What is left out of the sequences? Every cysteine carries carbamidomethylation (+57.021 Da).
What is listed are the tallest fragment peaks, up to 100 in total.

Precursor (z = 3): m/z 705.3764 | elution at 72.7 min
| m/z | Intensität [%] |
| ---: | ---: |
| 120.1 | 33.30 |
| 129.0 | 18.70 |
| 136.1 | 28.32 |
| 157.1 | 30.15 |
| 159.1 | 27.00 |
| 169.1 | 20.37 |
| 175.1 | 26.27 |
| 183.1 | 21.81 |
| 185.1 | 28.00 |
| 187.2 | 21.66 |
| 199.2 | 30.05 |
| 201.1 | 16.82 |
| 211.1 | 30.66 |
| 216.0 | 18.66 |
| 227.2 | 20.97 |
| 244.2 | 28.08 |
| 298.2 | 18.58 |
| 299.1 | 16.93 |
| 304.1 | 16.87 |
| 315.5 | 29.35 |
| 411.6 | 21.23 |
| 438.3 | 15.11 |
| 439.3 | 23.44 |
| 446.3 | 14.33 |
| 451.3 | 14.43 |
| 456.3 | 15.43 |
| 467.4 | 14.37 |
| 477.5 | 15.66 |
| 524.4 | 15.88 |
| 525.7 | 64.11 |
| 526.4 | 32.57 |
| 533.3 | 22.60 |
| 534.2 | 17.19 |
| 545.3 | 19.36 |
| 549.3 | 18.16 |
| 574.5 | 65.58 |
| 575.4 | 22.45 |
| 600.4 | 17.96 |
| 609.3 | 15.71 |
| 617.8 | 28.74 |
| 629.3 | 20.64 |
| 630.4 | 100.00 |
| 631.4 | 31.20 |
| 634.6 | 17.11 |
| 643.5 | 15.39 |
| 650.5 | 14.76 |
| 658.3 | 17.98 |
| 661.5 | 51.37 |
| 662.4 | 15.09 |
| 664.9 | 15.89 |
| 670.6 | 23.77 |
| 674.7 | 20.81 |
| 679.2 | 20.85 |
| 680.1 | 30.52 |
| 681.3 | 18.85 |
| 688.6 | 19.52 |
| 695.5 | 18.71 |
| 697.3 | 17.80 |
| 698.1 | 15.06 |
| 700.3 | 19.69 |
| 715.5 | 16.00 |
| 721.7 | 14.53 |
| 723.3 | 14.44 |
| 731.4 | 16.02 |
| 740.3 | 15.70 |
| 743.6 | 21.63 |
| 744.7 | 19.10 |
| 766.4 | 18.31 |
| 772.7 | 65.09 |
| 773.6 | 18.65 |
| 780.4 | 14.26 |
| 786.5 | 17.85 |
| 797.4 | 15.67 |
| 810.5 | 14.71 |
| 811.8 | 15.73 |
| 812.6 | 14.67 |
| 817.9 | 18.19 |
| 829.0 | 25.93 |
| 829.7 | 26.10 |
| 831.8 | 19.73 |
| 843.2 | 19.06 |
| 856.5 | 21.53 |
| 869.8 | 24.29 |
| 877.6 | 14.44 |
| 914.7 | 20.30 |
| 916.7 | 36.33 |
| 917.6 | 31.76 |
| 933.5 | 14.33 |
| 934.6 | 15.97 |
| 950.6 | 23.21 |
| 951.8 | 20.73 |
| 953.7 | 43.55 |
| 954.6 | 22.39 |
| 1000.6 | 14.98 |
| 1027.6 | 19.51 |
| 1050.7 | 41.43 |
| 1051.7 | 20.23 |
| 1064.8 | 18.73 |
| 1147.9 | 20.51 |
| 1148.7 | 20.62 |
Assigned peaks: 136.1 imm(Y), 157.1 y1-H2O, 175.1 y1, 199.2 a2, 227.2 b2, 244.2 y2-H2O, 298.2 b3, 438.3 b5-H2O, 446.3 y4, 456.3 b5, 525.7 y10^2+, 533.3 y5, 574.5 y11^2+, 630.4 y6 or b7, 786.5 y15^2+, 856.5 y8, 953.7 y9, 954.6 y9 iso1, 1050.7 y10, 1051.7 y10 iso1
Peptide candidates:
* LLASASSSYSPPPLLPSSPSR	0.99
Modifications: none
Chemical formula: C94H152N24O31
Calculated monoisotopic mass: 2113.1055 Da
Precursor mass error: +0.9 ppm
Backbone bonds with an ion: 11 of 20
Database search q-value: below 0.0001
Protein match: Transmembrane protein (TGME49_272390, S8G9X7)
Location: 544-564
Observed mass: 2113.107 Da
Order taken from the database: S4-A5, S7-S10, L14-P16, S18-S20

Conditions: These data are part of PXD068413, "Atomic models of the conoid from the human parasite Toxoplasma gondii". Species sampled: Toxoplasma gondii. Proteolysis was carried out with trypsin. The instrument was Orbitrap Eclipse. Fragment masses are of low resolution, good to about 0.5 m/z.